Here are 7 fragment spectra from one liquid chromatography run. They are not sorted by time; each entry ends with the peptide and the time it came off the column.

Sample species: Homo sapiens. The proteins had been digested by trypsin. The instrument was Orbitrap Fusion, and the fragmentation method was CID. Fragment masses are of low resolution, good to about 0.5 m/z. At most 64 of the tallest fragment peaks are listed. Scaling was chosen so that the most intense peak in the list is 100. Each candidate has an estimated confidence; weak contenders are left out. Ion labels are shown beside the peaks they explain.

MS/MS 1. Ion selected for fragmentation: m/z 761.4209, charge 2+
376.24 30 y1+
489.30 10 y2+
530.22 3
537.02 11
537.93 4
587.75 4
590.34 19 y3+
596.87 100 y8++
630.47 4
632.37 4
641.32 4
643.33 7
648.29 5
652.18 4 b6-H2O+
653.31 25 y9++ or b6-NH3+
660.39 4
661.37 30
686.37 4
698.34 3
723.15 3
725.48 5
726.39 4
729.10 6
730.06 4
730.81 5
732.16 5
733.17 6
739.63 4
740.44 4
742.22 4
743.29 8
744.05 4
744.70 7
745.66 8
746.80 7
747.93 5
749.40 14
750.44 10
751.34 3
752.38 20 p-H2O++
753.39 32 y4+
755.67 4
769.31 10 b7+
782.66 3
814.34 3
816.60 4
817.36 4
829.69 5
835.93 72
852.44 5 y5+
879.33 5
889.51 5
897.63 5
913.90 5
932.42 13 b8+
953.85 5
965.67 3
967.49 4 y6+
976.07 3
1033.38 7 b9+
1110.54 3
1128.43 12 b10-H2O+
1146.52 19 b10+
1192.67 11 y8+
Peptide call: SELPQDVYTIK(+229.16)
Probability: 0.99
Next best: n/a
Eluted at 92.6 min

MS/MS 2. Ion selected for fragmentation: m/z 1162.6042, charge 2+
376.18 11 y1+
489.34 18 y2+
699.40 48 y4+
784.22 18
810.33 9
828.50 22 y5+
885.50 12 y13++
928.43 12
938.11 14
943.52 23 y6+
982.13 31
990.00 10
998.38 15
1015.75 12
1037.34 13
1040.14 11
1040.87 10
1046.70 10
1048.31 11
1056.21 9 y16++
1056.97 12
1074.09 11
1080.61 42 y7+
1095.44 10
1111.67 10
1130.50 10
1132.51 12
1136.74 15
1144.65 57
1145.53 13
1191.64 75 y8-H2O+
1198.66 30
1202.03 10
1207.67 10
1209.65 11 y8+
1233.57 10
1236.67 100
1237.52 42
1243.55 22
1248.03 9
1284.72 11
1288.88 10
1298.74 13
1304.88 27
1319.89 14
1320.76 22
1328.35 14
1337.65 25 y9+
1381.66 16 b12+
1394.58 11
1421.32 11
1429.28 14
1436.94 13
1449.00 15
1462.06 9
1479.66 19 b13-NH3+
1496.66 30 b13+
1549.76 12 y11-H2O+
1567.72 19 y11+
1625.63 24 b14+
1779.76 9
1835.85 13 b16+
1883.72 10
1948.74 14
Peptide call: NVDLLSDMVQEHDEPILK(+229.16)
Probability: 0.99
Next best: n/a
Eluted at 149.3 min

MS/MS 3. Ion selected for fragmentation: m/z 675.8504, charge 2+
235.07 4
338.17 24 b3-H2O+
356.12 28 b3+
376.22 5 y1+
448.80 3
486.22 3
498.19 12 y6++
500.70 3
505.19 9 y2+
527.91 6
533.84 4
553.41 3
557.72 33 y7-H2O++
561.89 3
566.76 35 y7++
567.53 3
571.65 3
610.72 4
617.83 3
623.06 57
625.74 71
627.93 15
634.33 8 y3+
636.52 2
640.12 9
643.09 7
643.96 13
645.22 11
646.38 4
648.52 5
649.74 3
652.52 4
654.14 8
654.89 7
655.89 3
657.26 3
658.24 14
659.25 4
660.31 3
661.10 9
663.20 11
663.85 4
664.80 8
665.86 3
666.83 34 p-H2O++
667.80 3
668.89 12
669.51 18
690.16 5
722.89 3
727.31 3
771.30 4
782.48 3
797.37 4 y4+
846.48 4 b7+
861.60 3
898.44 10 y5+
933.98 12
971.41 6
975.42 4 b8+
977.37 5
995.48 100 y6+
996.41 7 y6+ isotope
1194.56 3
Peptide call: AFHPTYEEK(+229.16)
Probability: 0.99
Next best: n/a
Eluted at 25.3 min

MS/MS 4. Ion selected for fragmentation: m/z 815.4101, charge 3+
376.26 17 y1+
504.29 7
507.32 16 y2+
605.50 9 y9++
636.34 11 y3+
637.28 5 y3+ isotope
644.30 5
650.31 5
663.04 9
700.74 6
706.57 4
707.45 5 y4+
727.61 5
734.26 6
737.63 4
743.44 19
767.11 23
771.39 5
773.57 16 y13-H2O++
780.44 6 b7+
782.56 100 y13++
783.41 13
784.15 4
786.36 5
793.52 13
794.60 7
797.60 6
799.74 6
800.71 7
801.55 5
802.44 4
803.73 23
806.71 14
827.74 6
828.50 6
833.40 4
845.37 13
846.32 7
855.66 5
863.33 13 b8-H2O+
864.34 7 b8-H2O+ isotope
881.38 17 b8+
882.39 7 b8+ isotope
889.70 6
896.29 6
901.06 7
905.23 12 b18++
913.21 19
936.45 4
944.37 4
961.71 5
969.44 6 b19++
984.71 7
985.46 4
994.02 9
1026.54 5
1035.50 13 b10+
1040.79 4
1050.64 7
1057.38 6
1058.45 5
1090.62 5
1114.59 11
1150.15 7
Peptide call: YSILSESTPGSLSGTEQAEMK(+229.16)
Probability: 0.99
Next best: n/a
Eluted at 110.0 min

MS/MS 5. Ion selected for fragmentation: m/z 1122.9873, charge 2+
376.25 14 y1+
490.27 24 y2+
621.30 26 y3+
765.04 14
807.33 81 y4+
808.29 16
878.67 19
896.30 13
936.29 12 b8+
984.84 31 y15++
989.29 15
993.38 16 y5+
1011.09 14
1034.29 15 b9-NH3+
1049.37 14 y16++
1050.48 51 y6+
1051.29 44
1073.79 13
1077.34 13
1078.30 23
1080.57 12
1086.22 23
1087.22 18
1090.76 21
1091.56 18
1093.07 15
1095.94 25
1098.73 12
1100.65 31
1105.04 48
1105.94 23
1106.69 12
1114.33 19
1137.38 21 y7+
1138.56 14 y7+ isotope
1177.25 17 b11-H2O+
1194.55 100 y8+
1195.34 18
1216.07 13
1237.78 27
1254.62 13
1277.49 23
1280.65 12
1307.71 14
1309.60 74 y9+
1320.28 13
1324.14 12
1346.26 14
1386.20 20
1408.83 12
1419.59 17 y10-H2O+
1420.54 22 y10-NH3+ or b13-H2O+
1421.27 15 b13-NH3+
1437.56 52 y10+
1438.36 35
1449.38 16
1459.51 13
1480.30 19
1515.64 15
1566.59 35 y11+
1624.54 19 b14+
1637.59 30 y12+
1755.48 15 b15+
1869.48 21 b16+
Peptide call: FEGNC(+57.02)AEQDGSGWWMNK(+229.16)
Probability: 0.99
Next best: n/a
Eluted at 103.3 min

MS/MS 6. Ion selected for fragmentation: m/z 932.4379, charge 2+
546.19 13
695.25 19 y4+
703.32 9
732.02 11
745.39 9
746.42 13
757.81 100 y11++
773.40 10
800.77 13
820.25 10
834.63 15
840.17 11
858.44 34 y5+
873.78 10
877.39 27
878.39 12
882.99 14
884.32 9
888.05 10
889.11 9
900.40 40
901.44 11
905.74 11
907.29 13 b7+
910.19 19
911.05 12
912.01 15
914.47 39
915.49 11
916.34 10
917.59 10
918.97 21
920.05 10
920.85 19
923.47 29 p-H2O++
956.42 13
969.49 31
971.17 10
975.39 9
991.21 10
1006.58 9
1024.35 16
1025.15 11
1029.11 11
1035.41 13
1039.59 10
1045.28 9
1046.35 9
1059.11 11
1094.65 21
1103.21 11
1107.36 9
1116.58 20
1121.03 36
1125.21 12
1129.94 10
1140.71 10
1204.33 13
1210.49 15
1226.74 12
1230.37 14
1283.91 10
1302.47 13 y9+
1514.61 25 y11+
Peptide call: YWPDDTEVYGDFK(+229.16)
Probability: 0.95
Next best: n/a
Eluted at 123.7 min

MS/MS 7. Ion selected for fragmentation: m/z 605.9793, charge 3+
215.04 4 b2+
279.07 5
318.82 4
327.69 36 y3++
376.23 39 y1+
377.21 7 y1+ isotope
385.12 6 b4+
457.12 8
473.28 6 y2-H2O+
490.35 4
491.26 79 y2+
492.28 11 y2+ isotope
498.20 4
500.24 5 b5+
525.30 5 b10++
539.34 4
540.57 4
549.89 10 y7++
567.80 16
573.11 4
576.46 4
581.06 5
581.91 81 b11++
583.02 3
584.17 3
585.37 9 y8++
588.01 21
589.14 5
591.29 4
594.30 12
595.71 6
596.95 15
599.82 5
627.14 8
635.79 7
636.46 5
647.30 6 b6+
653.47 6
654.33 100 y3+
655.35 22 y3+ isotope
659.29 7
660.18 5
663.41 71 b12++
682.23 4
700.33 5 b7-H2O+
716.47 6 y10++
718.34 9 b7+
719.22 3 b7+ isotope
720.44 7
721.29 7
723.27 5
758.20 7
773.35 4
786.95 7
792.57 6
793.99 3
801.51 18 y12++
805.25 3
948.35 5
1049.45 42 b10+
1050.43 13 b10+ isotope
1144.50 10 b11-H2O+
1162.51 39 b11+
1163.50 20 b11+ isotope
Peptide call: TIAVDFASEDIYDK(+229.16)
Probability: 0.99
Next best: n/a
Eluted at 125.5 min